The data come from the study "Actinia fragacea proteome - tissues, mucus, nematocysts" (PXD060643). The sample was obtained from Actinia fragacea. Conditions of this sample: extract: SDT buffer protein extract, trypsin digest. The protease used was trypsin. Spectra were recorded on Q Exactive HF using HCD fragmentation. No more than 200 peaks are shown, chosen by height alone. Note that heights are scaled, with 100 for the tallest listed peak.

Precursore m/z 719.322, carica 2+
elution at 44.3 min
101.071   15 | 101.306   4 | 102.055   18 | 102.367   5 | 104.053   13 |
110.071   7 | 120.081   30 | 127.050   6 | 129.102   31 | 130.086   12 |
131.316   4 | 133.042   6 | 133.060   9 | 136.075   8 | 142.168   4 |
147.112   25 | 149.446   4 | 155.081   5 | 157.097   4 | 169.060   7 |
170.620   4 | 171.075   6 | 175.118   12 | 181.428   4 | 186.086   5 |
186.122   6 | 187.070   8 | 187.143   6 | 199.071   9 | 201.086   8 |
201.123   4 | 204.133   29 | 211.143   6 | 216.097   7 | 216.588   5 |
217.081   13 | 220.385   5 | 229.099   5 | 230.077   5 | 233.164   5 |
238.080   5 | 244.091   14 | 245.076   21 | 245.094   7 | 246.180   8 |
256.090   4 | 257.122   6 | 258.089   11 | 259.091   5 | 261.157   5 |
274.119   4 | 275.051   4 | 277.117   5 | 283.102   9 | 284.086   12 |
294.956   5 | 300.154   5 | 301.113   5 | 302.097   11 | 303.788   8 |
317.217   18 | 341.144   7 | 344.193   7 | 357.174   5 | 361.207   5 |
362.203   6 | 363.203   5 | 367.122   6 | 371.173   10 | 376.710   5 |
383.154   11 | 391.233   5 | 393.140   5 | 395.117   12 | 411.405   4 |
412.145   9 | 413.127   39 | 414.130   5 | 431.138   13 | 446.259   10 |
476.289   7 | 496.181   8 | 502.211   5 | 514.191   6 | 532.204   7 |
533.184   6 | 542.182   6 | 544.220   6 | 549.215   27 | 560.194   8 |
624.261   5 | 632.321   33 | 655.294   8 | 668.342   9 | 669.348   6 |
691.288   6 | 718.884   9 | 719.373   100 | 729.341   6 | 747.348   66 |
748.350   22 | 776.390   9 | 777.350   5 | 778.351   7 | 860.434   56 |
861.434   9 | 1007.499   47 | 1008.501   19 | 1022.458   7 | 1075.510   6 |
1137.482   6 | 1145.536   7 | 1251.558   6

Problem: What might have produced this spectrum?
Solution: EGN(+0.98)EFIDGEELGK
Reliability: 0.95

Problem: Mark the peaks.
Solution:
- a(1), 102.055
- immonium F, 120.081
- y(1)-H2O, 129.102
- y(1)-NH3, 130.086
- y(1), 147.112
- b(2)-H2O, 169.060
- y(2)-H2O, 186.122
- b(2), 187.070
- y(2), 204.133
- int(N(+0.98)E-CO), 217.081
- int(FI-CO), 233.164
- int(N(+0.98)E), 245.076
- int(EE), 259.091
- int(FI), 261.157
- int(EF), 277.117
- b(3)-H2O, 284.086
- int(ELG), 300.154
- b(3), 302.097
- y(3), 317.217
- b(4)-H2O, 413.127
- b(4)-H2O isotope, 414.130
- b(4), 431.138
- y(4), 446.259
- b(5)-H2O, 560.194
- y(6), 632.321
- b(6), 691.288
- y(7)-H2O, 729.341
- y(7), 747.348
- y(7) isotope, 748.350
- y(8), 860.434
- y(8) isotope, 861.434
- y(9), 1007.499
- y(9) isotope, 1008.501
- y(11), 1251.558

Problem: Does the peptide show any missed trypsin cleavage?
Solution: No missed cleavages.